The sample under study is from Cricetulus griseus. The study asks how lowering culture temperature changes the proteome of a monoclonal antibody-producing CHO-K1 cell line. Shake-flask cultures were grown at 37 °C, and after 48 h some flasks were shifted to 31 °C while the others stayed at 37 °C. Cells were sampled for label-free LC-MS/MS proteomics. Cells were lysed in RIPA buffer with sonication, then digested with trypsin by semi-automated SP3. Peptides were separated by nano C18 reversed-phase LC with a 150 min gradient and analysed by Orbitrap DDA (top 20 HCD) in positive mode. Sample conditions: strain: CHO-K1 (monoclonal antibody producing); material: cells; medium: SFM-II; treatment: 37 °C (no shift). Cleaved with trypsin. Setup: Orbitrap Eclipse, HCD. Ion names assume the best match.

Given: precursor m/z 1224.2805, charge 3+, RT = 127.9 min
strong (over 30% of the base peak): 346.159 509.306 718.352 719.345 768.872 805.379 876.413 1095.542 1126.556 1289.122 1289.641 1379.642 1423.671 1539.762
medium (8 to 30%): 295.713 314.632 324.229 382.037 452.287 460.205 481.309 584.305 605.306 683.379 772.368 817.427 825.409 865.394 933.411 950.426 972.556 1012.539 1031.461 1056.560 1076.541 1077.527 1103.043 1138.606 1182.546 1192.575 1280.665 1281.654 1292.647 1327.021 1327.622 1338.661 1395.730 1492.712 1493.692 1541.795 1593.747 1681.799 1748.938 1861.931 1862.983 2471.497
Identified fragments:
718.352 y(7)
805.379 y(8)
876.413 y(9)
1076.541 y(11)
1379.642 y(14)
1492.712 y(15)
1593.747 y(16)
509.306 b(5)
1280.665 b(12)
1539.762 b(14)
1862.983 b(17)
1423.671 b(13)-NH3
324.229 internal-PLI
452.287 internal-PLIQ
ID: LGPQLPGNFEQVC[Carbamidomethyl]VPLIQSTISTDSIASPQGSSSR
Assignment confidence: high, 90%
Elemental formula: C157H256N44O55S
Monoisotopic mass: 3669.8308 Da
Mass error: -3.0 ppm
Intensity explained: 38%
Bonds covered: 11 of 34
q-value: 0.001
Order not shown by the fragments: L1-L5, P6-V12, C13-V14, P15-I17, Q18-S19, S22-D24, S25-I26, P29-R35